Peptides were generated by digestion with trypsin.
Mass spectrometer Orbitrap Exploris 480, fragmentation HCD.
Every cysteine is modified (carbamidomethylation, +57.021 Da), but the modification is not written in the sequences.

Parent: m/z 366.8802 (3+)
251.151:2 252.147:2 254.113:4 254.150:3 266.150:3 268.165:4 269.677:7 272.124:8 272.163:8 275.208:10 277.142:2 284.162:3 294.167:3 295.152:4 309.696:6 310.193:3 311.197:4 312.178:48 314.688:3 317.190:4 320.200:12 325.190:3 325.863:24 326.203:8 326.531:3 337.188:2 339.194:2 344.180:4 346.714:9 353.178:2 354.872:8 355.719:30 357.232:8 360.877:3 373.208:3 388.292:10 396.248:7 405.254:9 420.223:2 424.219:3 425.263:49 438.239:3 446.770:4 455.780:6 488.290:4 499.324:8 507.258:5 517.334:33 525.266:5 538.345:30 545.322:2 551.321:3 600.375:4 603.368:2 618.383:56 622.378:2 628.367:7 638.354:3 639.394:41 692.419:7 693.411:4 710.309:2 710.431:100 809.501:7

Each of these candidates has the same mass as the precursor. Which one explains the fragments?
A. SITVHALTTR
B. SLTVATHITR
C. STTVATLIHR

C fits best. b and y ions with a match: 0 for A, 0 for B and 11 for C.

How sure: confident, 99%
Labelled peaks: 251.151 [int. IH]; 254.150 [int. TVA-18]; 269.677 [y4^2]; 272.124 [b3-18]; 272.163 [int. TVA]; 294.167 [y2-18]; 295.152 [y2-17]; 311.197 [y5-18^2]; 312.178 [y2]; 320.200 [y5^2]; 346.714 [y6-18^2]; 355.719 [y6^2]; 360.877 [precursor-18^3]; 373.208 [int. TTVA]; 396.248 [y7-18^2]; 405.254 [y7^2]; 425.263 [y3]; 446.770 [y8-18^2]; 455.780 [y8^2]; 538.345 [y4]; 639.394 [y5]; 692.419 [y6-18]; 693.411 [y6-17]; 710.431 [y6]; 809.501 [y7]